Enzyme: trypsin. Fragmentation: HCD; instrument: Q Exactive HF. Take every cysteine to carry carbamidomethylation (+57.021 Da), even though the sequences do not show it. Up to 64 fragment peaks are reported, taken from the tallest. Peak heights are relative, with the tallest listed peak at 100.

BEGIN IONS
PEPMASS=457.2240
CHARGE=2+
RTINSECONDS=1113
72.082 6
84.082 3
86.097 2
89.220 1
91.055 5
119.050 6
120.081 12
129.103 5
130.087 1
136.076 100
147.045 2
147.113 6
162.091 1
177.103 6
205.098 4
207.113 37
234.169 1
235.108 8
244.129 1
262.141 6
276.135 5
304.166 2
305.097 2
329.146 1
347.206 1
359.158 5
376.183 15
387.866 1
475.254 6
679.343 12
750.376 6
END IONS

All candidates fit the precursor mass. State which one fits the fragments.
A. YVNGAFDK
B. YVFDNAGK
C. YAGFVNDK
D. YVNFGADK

YAGFVNDK, listed as C.

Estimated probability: 99%
Peak annotations:
mz,ion
72.082,Imm-V
84.082,Imm-K-NH3
120.081,Imm-F
129.103,y1-H2O
130.087,y1-NH3
136.076,Imm-Y
147.113,y1
177.103,internal-GF-CO
205.098,internal-GF
207.113,a2
235.108,b2
244.129,y2-H2O
262.141,y2
276.135,internal-AGF
304.166,internal-GFV
329.146,internal-VND
359.158,y3-NH3
376.183,y3
475.254,y4
679.343,y6
750.376,y7